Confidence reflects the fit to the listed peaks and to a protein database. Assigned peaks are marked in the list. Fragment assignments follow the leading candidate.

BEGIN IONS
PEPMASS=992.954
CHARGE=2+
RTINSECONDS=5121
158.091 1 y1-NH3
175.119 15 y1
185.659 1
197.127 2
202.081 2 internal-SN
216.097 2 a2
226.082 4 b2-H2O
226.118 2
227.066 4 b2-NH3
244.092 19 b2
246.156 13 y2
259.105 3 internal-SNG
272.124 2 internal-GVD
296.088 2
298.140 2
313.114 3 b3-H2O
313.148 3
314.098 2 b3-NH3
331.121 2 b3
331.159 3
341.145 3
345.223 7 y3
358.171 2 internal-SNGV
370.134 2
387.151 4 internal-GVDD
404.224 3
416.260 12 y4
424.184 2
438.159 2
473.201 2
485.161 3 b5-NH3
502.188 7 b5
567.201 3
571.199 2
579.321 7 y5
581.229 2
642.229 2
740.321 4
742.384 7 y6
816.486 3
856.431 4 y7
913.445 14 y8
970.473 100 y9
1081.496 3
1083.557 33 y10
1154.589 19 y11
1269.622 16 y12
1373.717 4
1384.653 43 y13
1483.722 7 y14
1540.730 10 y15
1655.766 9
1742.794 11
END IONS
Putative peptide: DQSNGVDDAIGGNYYAVAR (confidence 99%)
Modified residues: none | Explained intensity: 83% | Bond coverage: 17 of 18 | Protein: Outer membrane protein assembly factor BamA (bamA, Q5LSU6) | Residues: 679-697 | Neutral mass: 1983.893 Da | Order not fixed by the main ion series: D1-Q2

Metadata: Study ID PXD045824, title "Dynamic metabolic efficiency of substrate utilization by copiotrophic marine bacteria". The study's record names Alteromonas macleodii and Ruegeria pomeroyi DSS-3. Two copiotrophic marine bacteria, Ruegeria pomeroyi DSS-3 and Alteromonas macleodii MIT1002, were grown in batch culture on glucose, acetate, or both at equal carbon equivalents. Growth, uptake, respiration and gene and protein expression were followed through the growth cycle to understand determinants of bacterial growth and carbon use efficiency. Proteomes of biological triplicates were measured by label-free LC-MS/MS. The sample: strain: DSS-3; material: cells; medium: acetate. Enzyme: trypsin. The experiment used Orbitrap Fusion as its mass spectrometer.